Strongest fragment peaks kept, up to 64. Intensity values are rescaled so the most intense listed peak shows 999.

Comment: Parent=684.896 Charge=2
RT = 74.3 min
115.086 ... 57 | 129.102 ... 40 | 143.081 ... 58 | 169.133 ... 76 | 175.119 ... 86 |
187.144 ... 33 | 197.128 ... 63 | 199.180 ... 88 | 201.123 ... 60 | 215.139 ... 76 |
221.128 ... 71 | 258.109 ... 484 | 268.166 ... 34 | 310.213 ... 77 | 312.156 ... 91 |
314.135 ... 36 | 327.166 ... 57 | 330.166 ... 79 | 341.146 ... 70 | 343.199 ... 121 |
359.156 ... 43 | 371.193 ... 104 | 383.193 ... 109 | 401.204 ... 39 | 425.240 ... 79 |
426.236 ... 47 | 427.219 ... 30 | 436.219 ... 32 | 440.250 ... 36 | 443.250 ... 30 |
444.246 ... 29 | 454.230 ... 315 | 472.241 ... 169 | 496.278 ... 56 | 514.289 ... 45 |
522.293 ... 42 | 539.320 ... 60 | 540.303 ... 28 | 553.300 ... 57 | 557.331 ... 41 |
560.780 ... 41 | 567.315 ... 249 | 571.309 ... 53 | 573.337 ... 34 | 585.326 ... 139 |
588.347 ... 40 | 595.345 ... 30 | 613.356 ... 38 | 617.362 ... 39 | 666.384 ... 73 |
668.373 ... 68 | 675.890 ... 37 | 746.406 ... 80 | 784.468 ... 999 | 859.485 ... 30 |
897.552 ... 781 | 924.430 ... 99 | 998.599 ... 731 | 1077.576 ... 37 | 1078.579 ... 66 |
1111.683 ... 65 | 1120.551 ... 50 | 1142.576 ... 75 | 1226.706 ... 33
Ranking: {"AADLTLVPSAAIAR": "confident, 99%"}
Formula: C60H105N17O19
Explained intensity: 76%
Protein match: Sulfoquinovosyl transferase sqd2 (KIW84_076735, A0A9D4VZ11)
Species: Pisum sativum
Measured neutral mass: 1367.777 Da
Order not fixed by the main ion series: S9-A13
Marked peaks:
115.086 ... 57 = a2 | 129.102 ... 40 = ? | 143.081 ... 58 = b2 | 169.133 ... 76 = int VP-CO | 175.119 ... 86 = y1 |
187.144 ... 33 = int LT-CO | 197.128 ... 63 = int VP | 199.180 ... 88 = ? | 201.123 ... 60 = ? | 215.139 ... 76 = int LT |
221.128 ... 71 = ? | 258.109 ... 484 = b3 | 268.166 ... 34 = ? | 310.213 ... 77 = int LVP | 312.156 ... 91 = int DLT-H2O |
314.135 ... 36 = ? | 327.166 ... 57 = int PSAA | 330.166 ... 79 = int DLT | 341.146 ... 70 = ? | 343.199 ... 121 = y7++ |
359.156 ... 43 = ? | 371.193 ... 104 = b4 | 383.193 ... 109 = ? | 401.204 ... 39 = int ADLT | 425.240 ... 79 = ? |
426.236 ... 47 = ? | 427.219 ... 30 = ? | 436.219 ... 32 = ? | 440.250 ... 36 = int PSAAI | 443.250 ... 30 = int DLTL |
444.246 ... 29 = a5 | 454.230 ... 315 = b5-H2O | 472.241 ... 169 = b5 | 496.278 ... 56 = ? | 514.289 ... 45 = ? |
522.293 ... 42 = ? | 539.320 ... 60 = ? | 540.303 ... 28 = ? | 553.300 ... 57 = ? | 557.331 ... 41 = a6 |
560.780 ... 41 = ? | 567.315 ... 249 = b6-H2O | 571.309 ... 53 = ? | 573.337 ... 34 = ? | 585.326 ... 139 = b6 |
588.347 ... 40 = y6 | 595.345 ... 30 = ? | 613.356 ... 38 = ? | 617.362 ... 39 = ? | 666.384 ... 73 = b7-H2O |
668.373 ... 68 = y7-NH3 | 675.890 ... 37 = p-H2O++ | 746.406 ... 80 = ? | 784.468 ... 999 = y8 | 859.485 ... 30 = ? |
897.552 ... 781 = y9 | 924.430 ... 99 = ? | 998.599 ... 731 = y10 | 1077.576 ... 37 = ? | 1078.579 ... 66 = ? |
1111.683 ... 65 = y11 | 1120.551 ... 50 = ? | 1142.576 ... 75 = ? | 1226.706 ... 33 = y12

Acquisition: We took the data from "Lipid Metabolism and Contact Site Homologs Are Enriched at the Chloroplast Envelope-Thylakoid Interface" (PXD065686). Sampled organism(s): Lathyrus oleraceus. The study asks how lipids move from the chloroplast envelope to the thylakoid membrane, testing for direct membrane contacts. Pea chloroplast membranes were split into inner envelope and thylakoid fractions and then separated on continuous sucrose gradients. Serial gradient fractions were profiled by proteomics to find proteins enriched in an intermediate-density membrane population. Sample details: material: chloroplast membrane fraction; extract: sucrose gradient membrane fraction, in-gel tryptic digest. The digestion used trypsin. Data were collected on Orbitrap Eclipse.